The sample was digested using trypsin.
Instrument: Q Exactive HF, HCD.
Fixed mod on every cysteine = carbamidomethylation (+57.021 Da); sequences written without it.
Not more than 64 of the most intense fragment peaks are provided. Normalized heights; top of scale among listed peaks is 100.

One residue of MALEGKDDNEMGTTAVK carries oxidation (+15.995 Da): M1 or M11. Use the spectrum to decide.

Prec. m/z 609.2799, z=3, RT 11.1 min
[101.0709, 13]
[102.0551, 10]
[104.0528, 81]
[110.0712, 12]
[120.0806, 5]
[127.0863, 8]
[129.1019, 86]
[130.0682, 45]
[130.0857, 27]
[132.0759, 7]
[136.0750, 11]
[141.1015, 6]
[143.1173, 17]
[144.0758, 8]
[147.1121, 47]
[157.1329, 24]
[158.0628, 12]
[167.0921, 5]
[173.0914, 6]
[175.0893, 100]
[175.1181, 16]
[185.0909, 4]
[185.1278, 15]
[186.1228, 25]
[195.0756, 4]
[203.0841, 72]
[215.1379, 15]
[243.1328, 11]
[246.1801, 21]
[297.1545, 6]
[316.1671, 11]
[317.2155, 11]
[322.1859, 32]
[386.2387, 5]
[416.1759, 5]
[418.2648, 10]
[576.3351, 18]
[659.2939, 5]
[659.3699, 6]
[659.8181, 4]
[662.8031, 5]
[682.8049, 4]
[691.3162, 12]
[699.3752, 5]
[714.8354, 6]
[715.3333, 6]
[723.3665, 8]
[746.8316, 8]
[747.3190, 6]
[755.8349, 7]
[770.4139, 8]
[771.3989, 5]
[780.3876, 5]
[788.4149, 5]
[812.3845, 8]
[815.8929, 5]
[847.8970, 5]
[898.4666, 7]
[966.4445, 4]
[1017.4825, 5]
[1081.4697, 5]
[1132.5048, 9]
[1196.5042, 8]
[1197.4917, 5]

b2 at 203.0841, b3 at 316.1671 and y13 2+ at 691.3162 will fit M11 but will not fit M1. The modification is assigned to M11: MALEGKDDNEM(+15.99)GTTAVK.

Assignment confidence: very strong
Peak assignments:
immonium E 102.0551
immonium M 104.0528
y1-H2O 129.1019
y1-NH3 130.0857
y1 147.1121
internal AL-CO 157.1329
internal TA 173.0914
a2 175.0893
internal AL 185.1278
internal GK 186.1228
b2 203.0841
internal LE-CO 215.1379
internal LE 243.1328
y2 246.1801
b3 316.1671
y3 317.2155
internal GKDD 416.1759
y4 418.2648
y6 576.3351
y7-CH4SO 659.3699
y12 2+ 662.8031
y13-NH3 2+ 682.8049
y13 2+ 691.3162
y7 723.3665
y14-H2O 2+ 746.8316
y14-NH3 2+ 747.3190
y14 2+ 755.8349
y8-CH4SO 788.4149
y15 2+ 812.3845
y16-CH4SO 2+ 815.8929
y16 2+ 847.8970
y9 966.4445
y10-CH4SO 1017.4825
y10 1081.4697
y11-CH4SO 1132.5048
y11 1196.5042